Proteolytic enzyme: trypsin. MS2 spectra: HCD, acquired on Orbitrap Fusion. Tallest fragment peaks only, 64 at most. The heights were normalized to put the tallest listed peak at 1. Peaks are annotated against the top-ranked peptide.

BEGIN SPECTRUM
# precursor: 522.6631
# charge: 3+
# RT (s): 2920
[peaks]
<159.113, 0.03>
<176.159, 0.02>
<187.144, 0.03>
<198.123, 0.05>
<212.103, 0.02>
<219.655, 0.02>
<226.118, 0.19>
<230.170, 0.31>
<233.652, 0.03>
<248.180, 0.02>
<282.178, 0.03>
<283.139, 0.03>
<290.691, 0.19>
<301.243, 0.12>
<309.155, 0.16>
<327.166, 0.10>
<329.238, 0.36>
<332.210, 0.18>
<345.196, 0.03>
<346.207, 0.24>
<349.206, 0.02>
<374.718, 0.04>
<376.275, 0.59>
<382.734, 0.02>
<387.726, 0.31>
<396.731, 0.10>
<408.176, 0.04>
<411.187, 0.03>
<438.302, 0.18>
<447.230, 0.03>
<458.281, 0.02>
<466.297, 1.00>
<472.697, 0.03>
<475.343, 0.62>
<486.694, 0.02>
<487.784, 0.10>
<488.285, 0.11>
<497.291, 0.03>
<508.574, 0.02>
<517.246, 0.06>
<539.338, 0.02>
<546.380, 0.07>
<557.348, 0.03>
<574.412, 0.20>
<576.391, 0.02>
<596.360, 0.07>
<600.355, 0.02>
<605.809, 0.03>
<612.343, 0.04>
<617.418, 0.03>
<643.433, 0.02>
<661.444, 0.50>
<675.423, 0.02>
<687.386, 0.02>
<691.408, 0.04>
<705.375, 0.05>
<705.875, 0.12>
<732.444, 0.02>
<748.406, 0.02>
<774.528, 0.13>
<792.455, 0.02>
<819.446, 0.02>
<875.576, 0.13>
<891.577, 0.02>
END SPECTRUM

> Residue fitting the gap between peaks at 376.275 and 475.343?
They sit 99.068 apart, and that matches valine (V) (residue mass 99.068).

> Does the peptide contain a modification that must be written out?
Yes; a TMT 6/10/11-plex tag on the N-terminus and a TMT 6/10/11-plex tag on K10.

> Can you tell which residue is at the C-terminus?
It is lysine (K).

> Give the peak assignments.
198.12  internal-PQ-CO
226.12  internal-PQ
230.17  intact tag
233.65  b2²⁺
282.18  b3²⁺
301.24  a1
309.16  internal-PQT-H2O
327.17  internal-PQT
329.24  b1
346.21  b4²⁺
376.28  y1
387.73  b5-H2O²⁺
396.73  b5²⁺
438.30  a2
466.30  b2
475.34  y2
487.78  b7-H2O²⁺
488.29  b7-H2O²⁺+i
574.41  y3
643.43  y4-H2O
661.44  y4
691.41  b4
774.53  y5
792.46  b5
875.58  y6

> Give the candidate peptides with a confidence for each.
[TMT6plex]-VHPQTLSVVK[TMT6plex]
Est. probability: 99%

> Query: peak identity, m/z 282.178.
m/z: 282.178 | Ion: b3²⁺ | Description: the first 3 residues (VHP), charge 2+